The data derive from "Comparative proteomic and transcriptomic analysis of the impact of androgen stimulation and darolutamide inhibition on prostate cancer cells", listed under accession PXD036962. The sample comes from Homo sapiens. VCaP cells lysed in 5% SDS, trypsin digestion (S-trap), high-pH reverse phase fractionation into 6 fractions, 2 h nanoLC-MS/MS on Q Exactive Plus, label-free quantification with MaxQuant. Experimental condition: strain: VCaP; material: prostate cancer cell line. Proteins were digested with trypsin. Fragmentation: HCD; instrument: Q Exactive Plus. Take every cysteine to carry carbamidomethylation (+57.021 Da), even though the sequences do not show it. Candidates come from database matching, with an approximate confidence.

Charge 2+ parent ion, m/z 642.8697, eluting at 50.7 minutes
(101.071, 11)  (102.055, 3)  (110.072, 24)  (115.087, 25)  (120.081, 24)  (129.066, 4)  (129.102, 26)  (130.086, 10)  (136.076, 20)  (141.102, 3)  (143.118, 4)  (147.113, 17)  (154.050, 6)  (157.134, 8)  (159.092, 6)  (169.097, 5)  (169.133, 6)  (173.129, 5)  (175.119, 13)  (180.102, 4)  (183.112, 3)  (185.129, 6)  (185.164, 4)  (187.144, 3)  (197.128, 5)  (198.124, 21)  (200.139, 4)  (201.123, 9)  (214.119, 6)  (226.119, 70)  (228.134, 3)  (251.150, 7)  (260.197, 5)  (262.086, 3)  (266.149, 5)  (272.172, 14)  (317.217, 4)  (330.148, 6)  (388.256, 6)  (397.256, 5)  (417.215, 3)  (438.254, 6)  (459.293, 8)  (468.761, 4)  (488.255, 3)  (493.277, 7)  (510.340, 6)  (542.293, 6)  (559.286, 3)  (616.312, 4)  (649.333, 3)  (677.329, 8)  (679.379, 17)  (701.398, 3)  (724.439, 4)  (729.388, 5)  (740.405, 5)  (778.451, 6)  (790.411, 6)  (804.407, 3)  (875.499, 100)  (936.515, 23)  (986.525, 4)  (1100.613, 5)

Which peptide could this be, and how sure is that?
  IAPQPVGYAAGLK, secure, 99%

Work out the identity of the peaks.
y1 (147.113), y2 (260.197), y3 (317.217), y4 (388.256), y5 (459.293), y7 (679.379), y8 (778.451), y9 (875.499), y9 2+ (438.254), y11 (1100.613), b2 (185.129), y1-H2O (129.102), y1-NH3 (130.086), y10-NH3 (986.525), y11-NH3 2+ (542.293), a2 (157.134), PVGY internal (417.215), PVGYA internal (488.255), PVGYAA internal (559.286), Q immonium (101.071), Y immonium (136.076)

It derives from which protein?
Protein PRRC1 (PRRC1, Q96M27), residues 295 to 307.